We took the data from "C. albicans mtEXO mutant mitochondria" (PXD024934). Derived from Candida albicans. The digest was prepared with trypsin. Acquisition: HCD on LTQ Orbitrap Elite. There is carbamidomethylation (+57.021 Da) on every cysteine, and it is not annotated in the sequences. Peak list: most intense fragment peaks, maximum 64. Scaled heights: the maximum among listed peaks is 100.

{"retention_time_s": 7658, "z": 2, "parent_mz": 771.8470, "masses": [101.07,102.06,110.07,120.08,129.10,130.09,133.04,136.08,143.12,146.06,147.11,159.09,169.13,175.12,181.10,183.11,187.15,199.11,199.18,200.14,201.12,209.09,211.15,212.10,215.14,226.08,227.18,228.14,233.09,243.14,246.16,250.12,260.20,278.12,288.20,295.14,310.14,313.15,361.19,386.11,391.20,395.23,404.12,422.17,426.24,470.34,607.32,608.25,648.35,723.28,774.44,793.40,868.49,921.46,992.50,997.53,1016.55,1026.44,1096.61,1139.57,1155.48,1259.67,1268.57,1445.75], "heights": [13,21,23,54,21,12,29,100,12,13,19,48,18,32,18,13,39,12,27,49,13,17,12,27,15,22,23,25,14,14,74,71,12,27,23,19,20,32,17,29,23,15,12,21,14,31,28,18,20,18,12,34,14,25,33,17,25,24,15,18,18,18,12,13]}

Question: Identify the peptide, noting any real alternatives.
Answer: {"ENCFAQWFVDAR": "very strong, 99%"}

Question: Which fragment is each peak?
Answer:
m/z 101.07: Imm-Q
m/z 102.06: a1
m/z 120.08: Imm-F
m/z 133.04: Imm-C(cam)
m/z 159.09: Imm-W
m/z 175.12: y1
m/z 226.08: b2-H2O
m/z 246.16: y2
m/z 361.19: y3
m/z 386.11: b3-H2O
m/z 404.12: b3
m/z 607.32: y5
m/z 793.40: y6
m/z 921.46: y7
m/z 992.50: y8
m/z 1139.57: y9
Probable second peptide in the scan: EPTIPNTLWYVESSSHPLLK, charge 3, m/z 771.07; its peaks: y1 147.11, y2 260.20, y4 470.34, y8 868.49, y9 997.53, y10 1096.61, y11 1259.67, y12 1445.75